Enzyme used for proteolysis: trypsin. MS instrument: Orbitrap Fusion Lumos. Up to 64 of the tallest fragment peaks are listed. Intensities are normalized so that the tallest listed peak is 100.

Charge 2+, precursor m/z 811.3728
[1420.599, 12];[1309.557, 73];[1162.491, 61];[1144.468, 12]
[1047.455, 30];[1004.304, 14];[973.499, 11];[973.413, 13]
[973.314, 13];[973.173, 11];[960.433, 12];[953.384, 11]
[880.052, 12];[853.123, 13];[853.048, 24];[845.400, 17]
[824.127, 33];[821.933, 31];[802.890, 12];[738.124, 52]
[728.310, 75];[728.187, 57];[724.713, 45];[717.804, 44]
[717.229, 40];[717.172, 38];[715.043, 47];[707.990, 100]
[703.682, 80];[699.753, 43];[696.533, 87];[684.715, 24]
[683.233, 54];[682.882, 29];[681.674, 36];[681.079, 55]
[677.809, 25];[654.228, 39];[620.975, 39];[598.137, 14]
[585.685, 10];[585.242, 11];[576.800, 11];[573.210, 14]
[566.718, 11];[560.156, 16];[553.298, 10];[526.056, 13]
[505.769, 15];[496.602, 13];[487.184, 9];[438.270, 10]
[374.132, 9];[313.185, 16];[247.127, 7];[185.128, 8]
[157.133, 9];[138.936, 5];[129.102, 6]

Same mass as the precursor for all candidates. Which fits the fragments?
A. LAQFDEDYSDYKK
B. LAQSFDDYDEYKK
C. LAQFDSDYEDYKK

Answer C: LAQFDSDYEDYKK.

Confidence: high, 99%
What each peak is: {"129.102": "y(1)-H2O", "157.133": "a(2)", "185.128": "b(2)", "313.185": "b(3)", "438.270": "y(3)", "553.298": "y(4)", "845.400": "y(6)", "960.433": "y(7)", "1047.455": "y(8)", "1144.468": "y(9)-H2O", "1162.491": "y(9)", "1309.557": "y(10)", "1420.599": "y(11)-NH3"}